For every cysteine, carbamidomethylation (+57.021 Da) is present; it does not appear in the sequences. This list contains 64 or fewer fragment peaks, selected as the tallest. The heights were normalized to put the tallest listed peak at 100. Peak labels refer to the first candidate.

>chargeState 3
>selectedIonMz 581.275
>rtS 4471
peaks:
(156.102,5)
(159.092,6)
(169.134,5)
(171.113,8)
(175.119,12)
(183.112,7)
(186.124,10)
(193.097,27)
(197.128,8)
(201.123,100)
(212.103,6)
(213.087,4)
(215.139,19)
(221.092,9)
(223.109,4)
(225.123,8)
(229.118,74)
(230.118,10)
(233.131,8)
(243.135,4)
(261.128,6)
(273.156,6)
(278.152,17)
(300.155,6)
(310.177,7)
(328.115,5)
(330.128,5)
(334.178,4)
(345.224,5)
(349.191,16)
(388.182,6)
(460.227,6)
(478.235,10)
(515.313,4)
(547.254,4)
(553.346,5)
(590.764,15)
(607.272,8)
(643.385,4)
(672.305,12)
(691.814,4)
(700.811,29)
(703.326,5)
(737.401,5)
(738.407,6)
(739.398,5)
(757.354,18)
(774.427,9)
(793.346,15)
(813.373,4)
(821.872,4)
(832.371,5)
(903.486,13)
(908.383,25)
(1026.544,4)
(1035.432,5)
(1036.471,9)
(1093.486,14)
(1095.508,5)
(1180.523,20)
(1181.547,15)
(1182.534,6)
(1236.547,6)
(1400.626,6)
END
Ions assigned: 159.092 = W immonium, 171.113 = int LG, 186.124 = int GK, 193.097 = int GY-28, 201.123 = a2, 215.139 = int EL-28, 221.092 = int GY, 225.123 = int EL-18, 229.118 = b2, 243.135 = int EL, 261.128 = y2-17, 273.156 = int SGK, 278.152 = y2, 300.155 = int ELG, 330.128 = int EEA, 334.178 = int LGY, 349.191 = y3, 388.182 = y6-18^2+, 460.227 = y4-18, 478.235 = y4, 547.254 = y9^2+, 590.764 = y10^2+, 607.272 = y5, 672.305 = y11^2+, 691.814 = y12-18^2+, 700.811 = y12^2+, 757.354 = y13^2+, 793.346 = y6, 813.373 = y14-17^2+, 821.872 = y14^2+, 908.383 = y7, 1036.471 = y8, 1093.486 = y9, 1180.523 = y10, 1400.626 = y12
First choice: VELGYSGKDWEEAMK [0.99]
Elemental formula: C77H116N18O26S | Matched intensity: 74% | Bond coverage: 13 of 14 | Organism: Cupriavidus metallidurans | Neutral mass: 1740.803 Da

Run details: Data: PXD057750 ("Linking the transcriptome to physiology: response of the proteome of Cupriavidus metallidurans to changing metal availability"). Sample origin: Cupriavidus metallidurans CH34. Sample conditions: medium: Tris-buffered mineral salt medium with sodium gluconate. The protease used was trypsin. Setup: Orbitrap Exploris 480, HCD.